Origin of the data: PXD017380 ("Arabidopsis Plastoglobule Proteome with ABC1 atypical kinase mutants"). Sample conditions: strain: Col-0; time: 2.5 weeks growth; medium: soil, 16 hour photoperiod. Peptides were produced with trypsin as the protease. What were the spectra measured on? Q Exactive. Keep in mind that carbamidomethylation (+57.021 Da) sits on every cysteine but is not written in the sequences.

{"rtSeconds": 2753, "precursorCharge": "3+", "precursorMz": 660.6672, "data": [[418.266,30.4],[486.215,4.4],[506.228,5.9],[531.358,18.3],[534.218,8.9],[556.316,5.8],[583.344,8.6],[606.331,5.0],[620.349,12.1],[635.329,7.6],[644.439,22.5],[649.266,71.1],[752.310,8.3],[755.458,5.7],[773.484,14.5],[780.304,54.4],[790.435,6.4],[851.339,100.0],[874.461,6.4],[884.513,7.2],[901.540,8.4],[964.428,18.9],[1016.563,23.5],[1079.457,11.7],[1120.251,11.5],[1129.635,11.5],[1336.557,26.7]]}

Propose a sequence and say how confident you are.
  [Gln->pyro-Glu]-QDHGLDMALDQELIALSK (very high)

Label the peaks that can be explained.
418.266 -> y4+, 531.358 -> y5+, 556.316 -> y10-H2O++, 644.439 -> y6+, 649.266 -> b6+, 752.310 -> a7+, 773.484 -> y7+, 780.304 -> b7+, 851.339 -> b8+, 884.513 -> y8-NH3+, 901.540 -> y8+, 964.428 -> b9+, 1016.563 -> y9+, 1079.457 -> b10+, 1336.557 -> b12+

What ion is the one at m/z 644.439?
The peak at m/z 644.439 is the ion y6+, which here means the last 6 residues (LIALSK), charge 1+.

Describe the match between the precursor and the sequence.
We calculate m/z 660.6629, so the error is +6.4 ppm.

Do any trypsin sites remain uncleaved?
It has none.